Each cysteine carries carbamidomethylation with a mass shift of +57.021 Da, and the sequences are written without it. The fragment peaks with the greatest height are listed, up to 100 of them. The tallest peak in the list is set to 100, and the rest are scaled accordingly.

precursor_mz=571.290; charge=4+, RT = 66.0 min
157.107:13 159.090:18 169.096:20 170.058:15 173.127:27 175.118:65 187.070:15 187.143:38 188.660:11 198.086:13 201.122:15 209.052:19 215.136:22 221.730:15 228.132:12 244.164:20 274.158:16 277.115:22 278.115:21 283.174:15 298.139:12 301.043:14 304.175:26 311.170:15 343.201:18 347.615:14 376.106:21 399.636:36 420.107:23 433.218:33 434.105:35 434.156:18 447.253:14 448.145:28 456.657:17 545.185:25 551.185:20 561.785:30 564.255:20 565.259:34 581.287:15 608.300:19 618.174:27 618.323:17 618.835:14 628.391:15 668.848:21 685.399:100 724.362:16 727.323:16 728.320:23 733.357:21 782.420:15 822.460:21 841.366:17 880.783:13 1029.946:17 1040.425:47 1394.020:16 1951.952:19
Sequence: AGSIVEM(ox)IETLNDAHPGLKDR
Confidence: probable, 90%
Next best: n/a
PTMs: oxidation on M7
Matched intensity: 26%
Cleavages seen: 7 of 20
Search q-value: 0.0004
Source protein: Molybdopterin synthase sulfur carrier subunit (NITMOv2_2400, A0A0K2GCY2)
Taxon: Nitrospira moscoviensis
Order taken from the database: A1-E9, N12-D13, P16-D20
Marked peaks: 685.399 (y6), 175.118 (y1), 561.785 (y10^2), 822.460 (y7), 668.848 (y12^2), 343.201 (y6^2), 618.323 (y11^2), 724.362 (y13-H2O^2), 311.170 (b4-H2O), 447.253 (y8^2), 198.086 (b3-H2O), 157.107 (y1-H2O)

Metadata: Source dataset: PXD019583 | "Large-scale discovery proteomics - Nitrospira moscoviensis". Sample: Nitrospira moscoviensis. Recorded for this sample: run type: fraction series; strain: M-1; genome: NZ_CP011801.1; material: cells; medium: NOB mineral salts medium with nitrite; setting: membrane bioreactor, steady state; extract: soluble protein fraction, high pH reversed-phase fractionated; fraction: high pH fraction 6. Digestion: trypsin. Analysis was carried out on Q Exactive.